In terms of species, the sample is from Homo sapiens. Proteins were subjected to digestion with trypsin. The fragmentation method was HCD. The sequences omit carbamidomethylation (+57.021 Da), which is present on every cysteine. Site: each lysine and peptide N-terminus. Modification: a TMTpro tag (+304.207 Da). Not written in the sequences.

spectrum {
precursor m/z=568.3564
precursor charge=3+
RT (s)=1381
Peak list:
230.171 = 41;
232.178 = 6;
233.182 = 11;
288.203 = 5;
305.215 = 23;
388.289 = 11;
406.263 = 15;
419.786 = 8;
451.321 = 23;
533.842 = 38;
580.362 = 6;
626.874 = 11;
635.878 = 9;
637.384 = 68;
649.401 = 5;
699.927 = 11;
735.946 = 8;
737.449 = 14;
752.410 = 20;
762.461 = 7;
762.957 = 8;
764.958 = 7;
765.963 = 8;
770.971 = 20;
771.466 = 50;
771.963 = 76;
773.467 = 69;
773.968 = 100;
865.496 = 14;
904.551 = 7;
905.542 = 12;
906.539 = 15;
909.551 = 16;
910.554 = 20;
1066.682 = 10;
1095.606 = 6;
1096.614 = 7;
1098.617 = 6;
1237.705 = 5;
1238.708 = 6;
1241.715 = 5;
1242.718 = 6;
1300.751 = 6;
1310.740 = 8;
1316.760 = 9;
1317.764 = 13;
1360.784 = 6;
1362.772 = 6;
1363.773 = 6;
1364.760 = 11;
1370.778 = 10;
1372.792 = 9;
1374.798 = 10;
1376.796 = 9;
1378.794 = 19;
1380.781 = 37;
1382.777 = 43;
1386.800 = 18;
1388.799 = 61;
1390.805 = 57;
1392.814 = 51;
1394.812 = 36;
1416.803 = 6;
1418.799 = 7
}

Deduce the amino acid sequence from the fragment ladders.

The precursor at m/z 568.3564, charge 3+, has a neutral mass of 1702.047 Da.

y ions in order from the C-terminus, measured from water plus a proton (19.018):
y1 451.321: +432.303 = K(+304.21)
y2 580.362: +129.041 = E
y3 637.384: +57.022 = G
y4 752.410: +115.026 = D
y5 865.496: +113.086 = L/I
The last y ion falls 837.56 short of MH+, which corresponds to a gap that could be K(+304.21) + T, after taking off the terminal +304.21

b ladder from the N-terminus, baseline proton = 1.007:
b1 406.263: +405.256 = T with the terminal +304.21
b(n) 1066.682: +660.419 = an unassigned stretch
Between the last b ion and the whole peptide (MH+ - H2O): 618.36 = a gap that could be K(+304.21) + W

Between the cleavages of b 406.263 and y 865.496, by the precursor mass: 432.30 = K(+304.21)

Sequence matched: TKLDGEK (theoretical mass 1702.045 Da). These steps cannot tell L from I.

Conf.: very high, 99%
Assigned peaks: 305.215 is tag ion, 406.263 is b1+, 419.786 is b2++, 451.321 is y1+, 533.842 is b4++, 580.362 is y2+, 626.874 is b6++, 637.384 is y3+, 649.401 is y6++, 752.410 is y4+, 865.496 is y5+, 1066.682 is b4+